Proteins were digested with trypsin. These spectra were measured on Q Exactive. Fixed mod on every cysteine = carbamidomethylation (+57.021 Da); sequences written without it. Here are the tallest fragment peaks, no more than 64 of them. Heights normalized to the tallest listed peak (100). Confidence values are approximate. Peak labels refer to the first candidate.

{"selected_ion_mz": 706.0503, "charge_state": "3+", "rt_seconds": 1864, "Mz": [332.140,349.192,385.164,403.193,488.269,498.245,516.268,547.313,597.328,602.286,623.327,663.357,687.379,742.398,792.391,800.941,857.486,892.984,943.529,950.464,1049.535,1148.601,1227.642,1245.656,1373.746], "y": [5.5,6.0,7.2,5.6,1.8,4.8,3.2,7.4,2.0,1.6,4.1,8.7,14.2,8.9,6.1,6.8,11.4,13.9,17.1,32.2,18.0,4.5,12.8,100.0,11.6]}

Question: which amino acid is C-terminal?
It is lysine (K).

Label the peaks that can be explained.
349.19: y3
663.36: y6
792.39: y7
950.46: y9
1049.54: y10
1148.60: y11
1245.66: y12
623.33: y12 2+
1373.75: y13
687.38: y13 2+
800.94: y15 2+
857.49: y16 2+
943.53: y18 2+
516.27: b5
1227.64: y12-H2O
742.40: y14-H2O 2+
597.33: b6-H2O
488.27: a5

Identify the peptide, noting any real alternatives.
TETALVQKPVVGTESNIAMK (very high)

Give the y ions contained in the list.
y3, y6, y7, y9, y10, y11, y12, y13, y15, y16 and y18.

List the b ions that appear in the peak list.
b5.

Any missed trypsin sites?
No.

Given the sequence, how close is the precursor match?
Calculation gives m/z 706.0488, hence an error of +2.1 ppm.